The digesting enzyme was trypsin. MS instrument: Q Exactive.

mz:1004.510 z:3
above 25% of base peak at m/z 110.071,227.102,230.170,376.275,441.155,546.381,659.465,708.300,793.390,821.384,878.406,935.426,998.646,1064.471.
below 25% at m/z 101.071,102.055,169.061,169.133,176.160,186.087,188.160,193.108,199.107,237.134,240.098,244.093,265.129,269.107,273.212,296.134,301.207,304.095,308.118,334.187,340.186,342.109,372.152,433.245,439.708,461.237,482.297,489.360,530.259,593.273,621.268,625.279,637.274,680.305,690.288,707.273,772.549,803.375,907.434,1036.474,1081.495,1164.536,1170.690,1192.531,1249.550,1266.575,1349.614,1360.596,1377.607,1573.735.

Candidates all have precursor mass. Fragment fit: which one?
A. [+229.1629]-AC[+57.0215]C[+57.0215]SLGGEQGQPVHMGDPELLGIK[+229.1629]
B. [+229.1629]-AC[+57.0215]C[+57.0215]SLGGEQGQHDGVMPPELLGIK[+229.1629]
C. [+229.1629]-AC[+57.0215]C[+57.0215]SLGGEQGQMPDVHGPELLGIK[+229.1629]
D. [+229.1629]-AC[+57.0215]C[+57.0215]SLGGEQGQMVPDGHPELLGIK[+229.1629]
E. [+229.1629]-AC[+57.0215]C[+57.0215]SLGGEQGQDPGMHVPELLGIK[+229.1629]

A

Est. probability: 99%
Annotation: {"376.275": "y1", "489.360": "y2", "546.381": "y3", "659.465": "y4", "772.549": "y5", "998.646": "y7", "1170.690": "y9", "301.207": "b1", "461.237": "b2", "621.268": "b3", "708.300": "b4", "821.384": "b5", "878.406": "b6", "935.426": "b7", "1064.471": "b8", "1192.531": "b9", "1249.550": "b10", "1377.607": "b11", "1573.735": "b13", "690.288": "b4-H2O", "803.375": "b5-H2O", "273.212": "a1", "433.245": "a2", "593.273": "a3", "680.305": "a4", "793.390": "a5", "907.434": "a7", "1036.474": "a8", "1164.536": "a9", "1349.614": "a11", "186.087": "QG internal", "199.107": "PE-CO internal", "227.102": "PE internal", "237.134": "VH internal", "244.093": "GGE internal", "269.107": "HM internal", "304.095": "MGD internal", "334.187": "PVH internal", "340.186": "PEL internal", "372.152": "GGEQ internal", "441.155": "HMGD internal", "637.274": "PVHMGD internal", "101.071": "immonium Q", "102.055": "immonium E", "110.071": "immonium H", "230.170": "tag ion"}